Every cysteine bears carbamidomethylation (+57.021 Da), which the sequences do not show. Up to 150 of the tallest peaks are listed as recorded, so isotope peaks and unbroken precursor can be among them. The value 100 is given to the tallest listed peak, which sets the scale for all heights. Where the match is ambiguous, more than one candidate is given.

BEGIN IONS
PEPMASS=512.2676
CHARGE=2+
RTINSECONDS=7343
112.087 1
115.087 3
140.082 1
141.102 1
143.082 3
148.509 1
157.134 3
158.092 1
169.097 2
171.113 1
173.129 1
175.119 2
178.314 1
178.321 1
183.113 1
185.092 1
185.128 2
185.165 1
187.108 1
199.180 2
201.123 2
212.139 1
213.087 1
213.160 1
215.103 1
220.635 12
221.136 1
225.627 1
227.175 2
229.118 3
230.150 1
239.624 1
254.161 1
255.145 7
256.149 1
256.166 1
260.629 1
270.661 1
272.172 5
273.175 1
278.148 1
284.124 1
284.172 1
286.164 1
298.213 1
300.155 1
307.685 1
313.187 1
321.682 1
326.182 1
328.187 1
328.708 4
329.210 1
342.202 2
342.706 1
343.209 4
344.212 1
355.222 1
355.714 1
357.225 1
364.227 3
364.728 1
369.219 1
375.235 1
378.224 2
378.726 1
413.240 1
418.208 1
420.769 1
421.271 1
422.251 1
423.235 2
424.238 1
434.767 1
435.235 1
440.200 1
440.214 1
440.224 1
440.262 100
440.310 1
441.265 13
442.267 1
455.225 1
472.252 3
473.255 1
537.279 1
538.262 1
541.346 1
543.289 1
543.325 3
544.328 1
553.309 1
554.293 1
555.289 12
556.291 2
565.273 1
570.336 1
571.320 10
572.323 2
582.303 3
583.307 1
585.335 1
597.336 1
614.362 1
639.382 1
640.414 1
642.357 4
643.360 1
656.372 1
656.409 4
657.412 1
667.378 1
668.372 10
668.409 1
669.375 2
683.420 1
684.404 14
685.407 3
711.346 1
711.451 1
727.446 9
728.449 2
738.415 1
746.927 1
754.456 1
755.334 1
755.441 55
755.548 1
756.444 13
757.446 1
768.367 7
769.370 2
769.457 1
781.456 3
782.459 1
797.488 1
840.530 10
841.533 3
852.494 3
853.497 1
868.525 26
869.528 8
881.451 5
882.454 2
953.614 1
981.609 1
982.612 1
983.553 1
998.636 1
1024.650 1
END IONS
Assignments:
175.119	y1 +R
435.235	y3 +PY
582.303	y4 +F
711.346	y5 +E
768.367	y6 +G
881.451	y7 +L
143.082	b1 +(+43.01)-V
256.166	b2 +L
313.187	b3 +G
158.092	y1-NH3
418.208	y3-NH3
565.273	y4-NH3
115.087	a1
112.087	imm R-NH3
583.307	y4 iso1
769.370	y6 iso1
882.454	y7 iso1
Ranked matches:
  (+43.01)-VLGEFPYR [very weak]
  (+43.01)-VLGEFYPR [very weak]
The order of two neighbouring residues is in doubt.

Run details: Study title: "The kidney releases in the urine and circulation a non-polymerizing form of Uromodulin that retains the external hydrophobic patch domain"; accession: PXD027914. Sample conditions: organism: Homo sapiens; method: Orbitrap Fusion Lumos, trypsin digest, EThcD. enzyme=trypsin. Fragmentation technique: HCD.